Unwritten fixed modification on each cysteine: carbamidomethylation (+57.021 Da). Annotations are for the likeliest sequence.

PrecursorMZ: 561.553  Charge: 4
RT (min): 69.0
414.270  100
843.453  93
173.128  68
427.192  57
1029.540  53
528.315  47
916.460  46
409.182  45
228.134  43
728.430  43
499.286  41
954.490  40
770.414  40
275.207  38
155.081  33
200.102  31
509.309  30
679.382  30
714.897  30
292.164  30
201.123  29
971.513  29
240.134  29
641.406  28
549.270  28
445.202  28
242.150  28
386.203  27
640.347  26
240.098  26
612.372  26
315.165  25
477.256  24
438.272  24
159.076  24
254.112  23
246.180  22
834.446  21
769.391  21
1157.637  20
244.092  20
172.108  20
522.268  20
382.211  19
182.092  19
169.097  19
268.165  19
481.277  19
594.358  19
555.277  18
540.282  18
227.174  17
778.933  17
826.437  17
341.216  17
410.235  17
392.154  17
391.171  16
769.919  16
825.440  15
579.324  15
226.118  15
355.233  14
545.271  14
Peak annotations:
172.11: a2
182.09: b2-H2O
200.10: b2
254.11: b3-NH3
275.21: y2
427.19: b5-H2O
438.27: y3
445.20: b5
509.31: y4
540.28: b6-H2O
579.32: y9^2
640.35: y5
679.38: y11^2
714.90: y12^2
769.39: y6
769.92: y13-H2O^2
770.41: y13-NH3^2
778.93: y13^2
834.45: y14-NH3^2
916.46: y7
1029.54: y8
1157.64: y9
Best hit: QAASSLQQASLKLFEMAYKK isolated at M+1 0.90
Calculated mass: 2241.1827 Da
Bond coverage: 13 of 19
Protein match: Stress-70 protein, mitochondrial (HSPA9, P38646)
Residues: 635-654
Species: Homo sapiens

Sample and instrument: Organism(s): Homo sapiens. Recorded for this sample: clinical group: rheumatoid arthritis; material: CD14+ monocytes; method: LC-MS/MS Q Exactive. Proteolytic enzyme: trypsin. Which fragmentation method? HCD.